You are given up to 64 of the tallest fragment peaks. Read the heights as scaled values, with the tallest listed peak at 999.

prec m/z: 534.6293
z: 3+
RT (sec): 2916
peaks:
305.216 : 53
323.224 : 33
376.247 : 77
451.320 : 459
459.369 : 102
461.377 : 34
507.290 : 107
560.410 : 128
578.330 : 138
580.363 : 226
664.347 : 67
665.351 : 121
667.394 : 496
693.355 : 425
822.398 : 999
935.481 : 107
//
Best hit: (tmtpro)-AMADELSEK(tmtpro) (0.99)
Modified residues: a TMTpro tag on the N-terminus and a TMTpro tag on K9; Elemental formula: C56[13C]14H118N12[15N]4O23S; Calculated mass: 1600.8628 Da; Protein: Caveolin-1 (CAV1, Q03135); Taxon: Homo sapiens; Measured neutral mass: 1600.866 Da
Fragment ions:
- 822.398: b5
- 667.394: y3
- 451.320: y1
- 693.355: b4
- 580.363: y2
- 578.330: b3
- 935.481: b6
- 507.290: b2
- 376.247: b1
- 305.216: intact tag

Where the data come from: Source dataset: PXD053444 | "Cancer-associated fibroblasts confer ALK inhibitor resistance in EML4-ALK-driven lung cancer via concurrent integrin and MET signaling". Derived from Homo sapiens. Conditions of this sample: run type: fraction series; extract: whole proteome (no phospho-enrichment); tmt channels: vehicle (DMSO) or ALK inhibitor (AL1), monoculture or coculture with fibroblasts, 4 replicates each; fraction: 09. Enzymatic digestion was performed using trypsin. For these measurements the instrument was Q Exactive.